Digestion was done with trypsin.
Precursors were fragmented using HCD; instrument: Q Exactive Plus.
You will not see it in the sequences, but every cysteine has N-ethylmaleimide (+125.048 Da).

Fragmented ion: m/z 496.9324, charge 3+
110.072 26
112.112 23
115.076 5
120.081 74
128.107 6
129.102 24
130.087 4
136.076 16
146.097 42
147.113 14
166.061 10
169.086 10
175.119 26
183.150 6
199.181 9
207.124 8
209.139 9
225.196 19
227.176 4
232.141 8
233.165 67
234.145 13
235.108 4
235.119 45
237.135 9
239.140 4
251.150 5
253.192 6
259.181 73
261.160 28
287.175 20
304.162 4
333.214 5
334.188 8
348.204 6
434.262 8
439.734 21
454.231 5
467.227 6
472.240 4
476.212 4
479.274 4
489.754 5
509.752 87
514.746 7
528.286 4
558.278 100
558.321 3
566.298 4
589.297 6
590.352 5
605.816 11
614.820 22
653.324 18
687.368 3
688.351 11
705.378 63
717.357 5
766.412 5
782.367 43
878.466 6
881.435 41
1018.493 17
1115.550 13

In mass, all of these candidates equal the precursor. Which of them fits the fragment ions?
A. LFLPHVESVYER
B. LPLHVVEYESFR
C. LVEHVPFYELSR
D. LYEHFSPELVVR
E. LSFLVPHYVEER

Candidate A, LFLPHVESVYER. Matched b and y ions: 14 for A, 3 for B, 2 for C, 2 for D and 3 for E.

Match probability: 0.99
Annotated peaks:
mz,ion
175.119,y1+
304.162,y2+
467.227,y3+
566.298,y4+
653.324,y5+
782.367,y6+
881.435,y7+
1018.493,y8+
509.752,y8++
1115.550,y9+
558.278,y9++
614.820,y10++
688.351,y11++
261.160,b2+
605.816,y10-H2O++
233.165,a2+
207.124,PH-CO internal
209.139,HV-CO internal
235.119,PH internal
237.135,HV internal
334.188,PHV internal
348.204,LPH internal
110.072,immonium H
120.081,immonium F
136.076,immonium Y